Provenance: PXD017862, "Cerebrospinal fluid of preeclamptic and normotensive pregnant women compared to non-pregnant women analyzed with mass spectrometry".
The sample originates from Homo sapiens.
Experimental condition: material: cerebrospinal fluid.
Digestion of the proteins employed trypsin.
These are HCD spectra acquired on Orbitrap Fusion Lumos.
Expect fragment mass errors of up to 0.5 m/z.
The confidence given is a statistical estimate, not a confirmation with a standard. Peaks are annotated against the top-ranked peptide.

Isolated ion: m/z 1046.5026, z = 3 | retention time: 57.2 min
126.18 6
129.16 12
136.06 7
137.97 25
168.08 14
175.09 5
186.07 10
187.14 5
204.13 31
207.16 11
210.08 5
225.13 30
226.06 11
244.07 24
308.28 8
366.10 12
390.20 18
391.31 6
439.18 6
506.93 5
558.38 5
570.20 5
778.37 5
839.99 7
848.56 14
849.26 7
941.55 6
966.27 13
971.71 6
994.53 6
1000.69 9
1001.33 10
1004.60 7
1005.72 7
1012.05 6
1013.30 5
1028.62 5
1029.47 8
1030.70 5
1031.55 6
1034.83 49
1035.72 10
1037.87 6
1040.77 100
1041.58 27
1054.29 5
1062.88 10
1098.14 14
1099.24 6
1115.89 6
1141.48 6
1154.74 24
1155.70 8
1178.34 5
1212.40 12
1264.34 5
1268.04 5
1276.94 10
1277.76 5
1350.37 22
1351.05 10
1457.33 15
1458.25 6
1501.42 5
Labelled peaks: 175.09 (y1) | 390.20 (y3) | 778.37 (y6) | 1004.60 (y8) | 941.55 (y15^2) | 1062.88 (y17^2) | 1212.40 (y20^2) | 1276.94 (y21^2) | 1350.37 (y22^2) | 1457.33 (y24^2) | 225.13 (b2) | 439.18 (b4) | 207.16 (b2-18) | 308.28 (b3-18) | 848.56 (y13^2 or b15-18^2) | 1040.77 (parent-18^3) | 136.06 (imm(Y)) | 391.31 (y3+i)
Plausible peptides:
1) HSTIFENLAN[Deamidated]KADRDQYELLC[Carbamidomethyl]LDNTR (50%)
2) HSTIFENLANKADRDQ[Deamidated]YELLC[Carbamidomethyl]LDNTR (25%)
3) HSTIFEN[Deamidated]LANKADRDQYELLC[Carbamidomethyl]LDNTR (20%)
These differ only in where the modification sits.
From protein: Serotransferrin (TF, P02787)
Protein's organism: Homo sapiens
Precursor neutral mass: 3136.486 Da